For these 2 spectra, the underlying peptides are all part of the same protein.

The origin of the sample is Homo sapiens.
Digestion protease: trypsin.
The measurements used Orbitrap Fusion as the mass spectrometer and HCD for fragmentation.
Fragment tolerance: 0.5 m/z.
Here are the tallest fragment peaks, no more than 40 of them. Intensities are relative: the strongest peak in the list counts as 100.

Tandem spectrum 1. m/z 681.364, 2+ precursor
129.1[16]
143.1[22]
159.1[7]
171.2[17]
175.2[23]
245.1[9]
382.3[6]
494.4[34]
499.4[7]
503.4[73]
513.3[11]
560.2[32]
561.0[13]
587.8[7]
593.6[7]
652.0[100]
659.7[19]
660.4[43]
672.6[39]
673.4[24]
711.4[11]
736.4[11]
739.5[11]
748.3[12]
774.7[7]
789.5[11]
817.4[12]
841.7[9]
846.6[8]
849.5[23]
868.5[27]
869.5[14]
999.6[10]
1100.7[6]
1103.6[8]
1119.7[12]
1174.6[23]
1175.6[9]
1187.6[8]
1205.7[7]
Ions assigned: {"y1 +R": 175.2, "y4 +MTS": 494.4, "y6 +LE": 736.4, "y7 +L": 849.5, "y8++ +R": 503.4, "b2 +AV": 171.2, "b5 +ADR": 513.3, "b7 +LL": 739.5, "b8 +E": 868.5, "b9 +M": 999.6, "b10 +T": 1100.7, "b11 +S": 1187.6, "y2-NH3": 245.1, "y9-NH3": 1103.6, "y10-NH3": 1174.6, "a2": 143.1, "precursor-H2O++": 672.6, "b8 13C": 869.5, "y10-NH3 13C": 1175.6}
Best match: AVADRLLEMTSR
Certainty: confident

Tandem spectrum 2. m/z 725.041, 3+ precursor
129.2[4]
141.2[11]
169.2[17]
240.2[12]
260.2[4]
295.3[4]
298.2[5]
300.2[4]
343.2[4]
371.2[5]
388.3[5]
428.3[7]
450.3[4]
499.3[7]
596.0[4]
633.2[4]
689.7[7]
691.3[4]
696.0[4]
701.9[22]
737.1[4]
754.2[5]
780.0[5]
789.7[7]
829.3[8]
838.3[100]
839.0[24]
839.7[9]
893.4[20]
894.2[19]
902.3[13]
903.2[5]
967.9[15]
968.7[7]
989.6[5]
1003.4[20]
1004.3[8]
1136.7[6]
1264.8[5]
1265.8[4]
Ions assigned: {"y4": 450.3, "y9": 989.6, "y10 +F": 1136.7, "y11 +Q": 1264.8, "y11++": 633.2, "y12++ +I": 689.7, "y13++ +E": 754.2, "y14++ +A": 789.7, "y15++ +P": 838.3, "y16++ +Q": 902.3, "y17++ +M": 967.9, "y18++ +A": 1003.4, "b2 +AP": 169.2, "b3 +A": 240.2, "b4 +M": 371.2, "b5 +Q": 499.3, "y1-H2O": 129.2, "a2": 141.2, "a4": 343.2, "y15-H2O++ or y15-NH3++": 829.3, "y16-H2O++ or y16-NH3++": 893.4, "y11 13C": 1265.8}
Best match: APAMQPAEIQFAQRLASSEK
Certainty: confident

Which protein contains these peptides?
Ribosomal RNA processing protein 1 homolog B (RRP1B, Q14684).

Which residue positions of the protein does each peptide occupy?
APAMQPAEIQFAQRLASSEK (2-21), AVADRLLEMTSR (302-313).

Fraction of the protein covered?
4% of the sequence (32 out of 758 residues).